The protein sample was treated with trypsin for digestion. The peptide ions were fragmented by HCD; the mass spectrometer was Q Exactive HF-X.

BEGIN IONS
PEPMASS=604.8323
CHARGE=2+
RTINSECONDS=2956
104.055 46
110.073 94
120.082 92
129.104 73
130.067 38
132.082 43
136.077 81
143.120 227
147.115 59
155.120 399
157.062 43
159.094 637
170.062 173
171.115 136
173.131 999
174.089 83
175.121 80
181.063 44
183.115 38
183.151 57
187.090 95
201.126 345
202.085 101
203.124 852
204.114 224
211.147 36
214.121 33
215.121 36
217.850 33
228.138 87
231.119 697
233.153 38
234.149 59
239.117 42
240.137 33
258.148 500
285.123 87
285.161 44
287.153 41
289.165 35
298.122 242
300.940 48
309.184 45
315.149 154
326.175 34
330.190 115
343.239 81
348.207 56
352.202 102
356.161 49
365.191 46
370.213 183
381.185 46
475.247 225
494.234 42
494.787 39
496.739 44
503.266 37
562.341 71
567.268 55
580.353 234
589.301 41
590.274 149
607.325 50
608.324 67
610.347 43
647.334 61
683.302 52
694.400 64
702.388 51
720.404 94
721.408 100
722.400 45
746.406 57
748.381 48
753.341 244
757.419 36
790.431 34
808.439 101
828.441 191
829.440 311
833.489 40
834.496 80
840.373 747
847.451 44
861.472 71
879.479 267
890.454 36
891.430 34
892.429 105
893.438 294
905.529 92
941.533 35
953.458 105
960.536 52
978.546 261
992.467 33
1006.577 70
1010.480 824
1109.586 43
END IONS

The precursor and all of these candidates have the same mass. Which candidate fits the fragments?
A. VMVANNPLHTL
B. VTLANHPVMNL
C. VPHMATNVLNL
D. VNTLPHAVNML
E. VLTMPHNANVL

A fits best. Matches (b and y ions) = 10 for A, 2 for B, 1 for C, 2 for D and 1 for E.

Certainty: secure
Peak assignments:
233.153: y(2)
370.213: y(3)
580.353: y(5)
694.400: y(6)
808.439: y(7)
879.479: y(8)
978.546: y(9)
1109.586: y(10)
231.119: b(2)
330.190: b(3)
352.202: y(3)-H2O
562.341: y(5)-H2O
790.431: y(7)-H2O
861.472: y(8)-H2O
960.536: y(9)-H2O
203.124: a(2)
285.161: int. VAN
348.207: int. PLH
104.055: immonium M
110.073: immonium H